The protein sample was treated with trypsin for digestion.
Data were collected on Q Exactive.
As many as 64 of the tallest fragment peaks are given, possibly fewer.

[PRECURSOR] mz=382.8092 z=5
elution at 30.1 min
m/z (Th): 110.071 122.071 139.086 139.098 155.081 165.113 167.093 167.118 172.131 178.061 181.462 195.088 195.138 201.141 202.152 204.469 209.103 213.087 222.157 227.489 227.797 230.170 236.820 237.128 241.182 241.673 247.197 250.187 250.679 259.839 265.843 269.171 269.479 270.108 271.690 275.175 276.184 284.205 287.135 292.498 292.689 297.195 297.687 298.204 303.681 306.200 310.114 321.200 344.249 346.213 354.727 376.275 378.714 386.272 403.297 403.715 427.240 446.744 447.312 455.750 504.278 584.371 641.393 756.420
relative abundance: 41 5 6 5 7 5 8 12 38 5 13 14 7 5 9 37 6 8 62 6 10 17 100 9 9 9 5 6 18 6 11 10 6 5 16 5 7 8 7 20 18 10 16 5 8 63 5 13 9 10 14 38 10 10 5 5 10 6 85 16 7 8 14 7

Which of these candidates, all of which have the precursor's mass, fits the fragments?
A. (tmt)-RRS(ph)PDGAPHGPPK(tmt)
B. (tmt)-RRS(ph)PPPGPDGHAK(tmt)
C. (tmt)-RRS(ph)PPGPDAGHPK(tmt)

Candidate B: (tmt)-RRS(ph)PPPGPDGHAK(tmt). Matched b and y ions by option: 7 for A, 17 for B and 9 for C.

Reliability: very strong
Peak assignments:
- y1, 376.275
- y2, 447.312
- y3, 584.371
- y3(2+), 292.689
- y4, 641.393
- y4(2+), 321.200
- y5, 756.420
- y5(2+), 378.714
- y6(2+), 427.240
- y7(2+), 455.750
- y8(2+), 504.278
- b1, 386.272
- b2(2+), 271.690
- b2(3+), 181.462
- b3(3+), 237.128
- b4(2+), 403.715
- b4(3+), 269.479
- y7-H2O(2+), 446.744
- b3-H3PO4(2+), 306.200
- b4-H3PO4(2+), 354.727
- internal PG, 155.081
- internal GH-CO, 167.093
- internal GH, 195.088
- internal HA, 209.103
- internal PD, 213.087
- internal GPD, 270.108
- internal DGH, 310.114
- immonium H, 110.071
- cleaved tag, 230.170